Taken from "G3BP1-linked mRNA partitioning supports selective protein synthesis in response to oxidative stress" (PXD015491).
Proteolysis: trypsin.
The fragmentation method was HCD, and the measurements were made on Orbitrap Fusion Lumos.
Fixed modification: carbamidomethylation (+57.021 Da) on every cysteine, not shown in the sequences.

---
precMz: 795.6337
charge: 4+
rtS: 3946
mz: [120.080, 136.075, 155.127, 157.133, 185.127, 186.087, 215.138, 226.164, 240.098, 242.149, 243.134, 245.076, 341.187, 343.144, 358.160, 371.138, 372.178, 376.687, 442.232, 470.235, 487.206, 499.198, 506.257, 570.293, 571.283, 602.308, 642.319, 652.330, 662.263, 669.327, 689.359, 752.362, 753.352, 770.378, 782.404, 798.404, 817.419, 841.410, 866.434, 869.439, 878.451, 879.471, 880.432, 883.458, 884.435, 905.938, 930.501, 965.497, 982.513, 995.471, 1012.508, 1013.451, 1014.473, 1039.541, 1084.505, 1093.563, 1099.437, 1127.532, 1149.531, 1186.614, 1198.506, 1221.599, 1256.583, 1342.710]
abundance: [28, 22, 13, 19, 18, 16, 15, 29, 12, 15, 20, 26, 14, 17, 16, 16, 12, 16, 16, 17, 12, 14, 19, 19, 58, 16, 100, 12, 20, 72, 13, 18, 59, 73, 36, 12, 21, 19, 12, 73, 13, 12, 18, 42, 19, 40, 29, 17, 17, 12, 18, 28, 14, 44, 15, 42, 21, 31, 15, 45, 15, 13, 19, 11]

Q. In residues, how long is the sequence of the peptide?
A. Peptide length = 27 residues.

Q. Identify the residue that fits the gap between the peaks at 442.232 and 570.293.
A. Taking the difference yields 128.061, in agreement with glutamine (Q), residue mass 128.059.

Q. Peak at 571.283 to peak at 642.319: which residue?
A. Taking the difference yields 71.036, in agreement with alanine (A), residue mass 71.037.

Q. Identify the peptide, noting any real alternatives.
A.
#1 ALEQQVEEM[+15.9949]K[+8.0142]TQLEELEDELQATEDAK[+8.0142]: confident

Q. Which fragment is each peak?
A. 155.127 is y1, 157.133 is a2, 185.127 is b2, 215.138 is LE-CO internal, 226.164 is y2, 242.149 is QL internal, 243.134 is LE internal, 245.076 is ED internal, 341.187 is y3, 358.160 is VEE internal, 372.178 is LEE internal, 376.687 is y7-H2O^2, 442.232 is b4, 470.235 is y4, 487.206 is ELED internal, 570.293 is b5, 571.283 is y5, 642.319 is y6, 652.330 is b6-NH3, 752.362 is y7-H2O, 753.352 is y7-NH3, 770.378 is y7, 798.404 is b7, 841.410 is b14^2, 866.434 is y8-NH3, 883.458 is y8, 905.938 is b15^2, 995.471 is y9-NH3, 1012.508 is y9, 1084.505 is b18^2, 1127.532 is y10, 1256.583 is y11

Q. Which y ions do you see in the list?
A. y1, y2, y3, y4, y5, y6, y7, y8, y9, y10 and y11.

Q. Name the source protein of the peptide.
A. Myosin-9 (MYH9, P35579), residues 1529 to 1555.